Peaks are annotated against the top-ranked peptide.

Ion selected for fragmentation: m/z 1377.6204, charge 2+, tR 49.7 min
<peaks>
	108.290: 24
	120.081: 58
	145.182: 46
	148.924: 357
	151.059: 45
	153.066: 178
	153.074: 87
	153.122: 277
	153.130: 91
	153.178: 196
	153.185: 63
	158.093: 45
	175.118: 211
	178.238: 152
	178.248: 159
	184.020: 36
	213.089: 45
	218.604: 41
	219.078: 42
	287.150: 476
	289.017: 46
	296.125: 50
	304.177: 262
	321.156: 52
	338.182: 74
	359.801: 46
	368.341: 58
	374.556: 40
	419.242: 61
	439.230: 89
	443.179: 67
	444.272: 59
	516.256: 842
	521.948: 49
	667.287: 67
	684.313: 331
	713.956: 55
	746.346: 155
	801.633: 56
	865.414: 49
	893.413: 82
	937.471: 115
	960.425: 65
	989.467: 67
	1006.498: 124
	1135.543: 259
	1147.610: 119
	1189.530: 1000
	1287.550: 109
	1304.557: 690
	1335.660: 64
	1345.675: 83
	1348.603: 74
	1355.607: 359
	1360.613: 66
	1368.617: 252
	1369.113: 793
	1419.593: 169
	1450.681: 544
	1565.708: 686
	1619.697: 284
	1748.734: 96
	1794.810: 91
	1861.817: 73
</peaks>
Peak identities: 120.08: F immonium; 158.09: y1-NH3; 175.12: y1; 213.09: int(PD); 287.15: b2-NH3; 304.18: b2; 321.16: y2-NH3; 338.18: y2; 439.23: y3; 443.18: int(PDTE); 516.26: b4; 667.29: y5-NH3; 684.31: y5; 746.35: b6; 865.41: a7; 893.41: b7; 960.43: y7; 989.47: b8-NH3; 1006.50: b8; 1135.54: b9; 1189.53: y9; 1304.56: y10; 1335.66: b11; 1368.62: p-H2O^2; 1369.11: p-NH3^2; 1419.59: y11; 1450.68: b12; 1565.71: b13; 1619.70: y13; 1748.73: y14; 1794.81: b15; 1861.82: y15
Best match: FRPDTEFLESLDDTQFENMTYR
ID confidence: 99%
Other possibilities: nothing close
PTMs: none | Backbone bonds with an ion: 14 of 21 | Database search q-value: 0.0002 | Precursor neutral mass: 2753.226 Da | Residues the ladder does not order: F1-R2, P3-D4, T5-E6, S10-L11, T14-Q15, F16-E17, N18-M19

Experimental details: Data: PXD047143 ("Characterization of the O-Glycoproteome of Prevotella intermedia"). The sample was taken from Prevotella intermedia ATCC 25611 = DSM 20706. Experimental condition: strain: ATCC 25611. Digested with trypsin. Instrument: Orbitrap Fusion Lumos; fragmentation: HCD.